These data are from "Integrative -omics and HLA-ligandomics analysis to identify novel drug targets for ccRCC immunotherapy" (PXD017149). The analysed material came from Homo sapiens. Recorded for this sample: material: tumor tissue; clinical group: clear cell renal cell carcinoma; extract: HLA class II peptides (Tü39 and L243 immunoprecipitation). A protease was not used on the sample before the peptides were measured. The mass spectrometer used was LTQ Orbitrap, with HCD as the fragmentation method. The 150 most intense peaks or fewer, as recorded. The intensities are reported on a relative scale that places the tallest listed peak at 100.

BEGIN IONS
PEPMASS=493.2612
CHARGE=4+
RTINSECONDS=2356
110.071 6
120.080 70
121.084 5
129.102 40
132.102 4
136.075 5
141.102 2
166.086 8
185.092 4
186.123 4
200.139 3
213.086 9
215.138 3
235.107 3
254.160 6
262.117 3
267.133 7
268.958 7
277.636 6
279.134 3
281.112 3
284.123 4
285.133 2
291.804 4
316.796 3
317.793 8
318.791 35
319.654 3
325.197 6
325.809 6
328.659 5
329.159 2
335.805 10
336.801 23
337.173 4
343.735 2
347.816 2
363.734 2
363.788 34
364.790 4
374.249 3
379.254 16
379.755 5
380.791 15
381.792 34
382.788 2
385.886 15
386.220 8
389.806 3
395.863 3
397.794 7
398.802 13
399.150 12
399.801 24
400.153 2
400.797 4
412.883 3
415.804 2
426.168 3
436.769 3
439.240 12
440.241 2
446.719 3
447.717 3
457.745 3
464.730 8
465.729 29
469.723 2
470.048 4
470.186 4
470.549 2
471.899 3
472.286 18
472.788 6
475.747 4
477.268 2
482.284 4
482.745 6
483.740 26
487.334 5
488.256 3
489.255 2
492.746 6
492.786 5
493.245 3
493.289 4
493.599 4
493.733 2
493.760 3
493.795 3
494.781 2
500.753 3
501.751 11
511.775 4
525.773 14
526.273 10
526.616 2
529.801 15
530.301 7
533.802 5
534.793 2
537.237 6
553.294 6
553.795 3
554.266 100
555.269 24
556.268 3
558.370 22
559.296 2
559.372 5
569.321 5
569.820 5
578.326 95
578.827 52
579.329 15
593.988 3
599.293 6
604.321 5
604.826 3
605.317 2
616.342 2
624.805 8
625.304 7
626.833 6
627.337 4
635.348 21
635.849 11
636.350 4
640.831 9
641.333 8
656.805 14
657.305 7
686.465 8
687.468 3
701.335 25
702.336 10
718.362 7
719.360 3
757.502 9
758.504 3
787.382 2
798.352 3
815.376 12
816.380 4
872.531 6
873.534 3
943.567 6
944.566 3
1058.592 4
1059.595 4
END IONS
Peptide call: RPANDFNPDADAKALRKA (99%)
Molecular formula: C84H136N28O27
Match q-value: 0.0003
Organism: Homo sapiens
Neutral mass: 1969.016 Da
Order not fixed by the main ion series: R1-P2, R16-A18
Fragment annotation: y3 = 374.249, y4 = 487.334, y5 = 558.370, y6 = 686.465, y6(2+) = 343.735, y7 = 757.502, y7(2+) = 379.254, y8 = 872.531, y8(2+) = 436.769, y9 = 943.567, y9(2+) = 472.286, y10 = 1058.592, y10(2+) = 529.801, y11(2+) = 578.326, y11(3+) = 385.886, y12(2+) = 635.348, b2 = 254.160, b3 = 325.197, b4 = 439.240, b5 = 554.266, b5(2+) = 277.636, b6 = 701.335, b7 = 815.376, y2-H2O = 200.139, y11-H2O(2+) = 569.321, y12-NH3(2+) = 626.833, b5-NH3 = 537.237, b7-NH3 = 798.352, b8-H2O(2+) = 447.717, a5 = 526.273, a7 = 787.382, int. PD-CO = 185.092, int. PD = 213.086, int. FN = 262.117, int. PDA = 284.123, int. PDAD = 399.150, int. PDADA = 470.186, immonium F = 120.080, immonium F iso1 = 121.084, y7(2+) iso1 = 379.755, y11(3+) iso1 = 386.220, int. PDAD iso1 = 400.153, b4 iso1 = 440.241, y9(2+) iso1 = 472.788, y10(2+) iso1 = 530.301, b5 iso1 = 555.269, b5 iso2 = 556.268, y5 iso1 = 559.372, y11-H2O(2+) iso1 = 569.820, y11(2+) iso1 = 578.827, y11(2+) iso2 = 579.329, y12-NH3(2+) iso1 = 627.337, y12(2+) iso1 = 635.849, y12(2+) iso2 = 636.350, y6 iso1 = 687.468, b6 iso1 = 702.336, y7 iso1 = 758.504, b7 iso1 = 816.380, y8 iso1 = 873.534, y9 iso1 = 944.566, y10 iso1 = 1059.595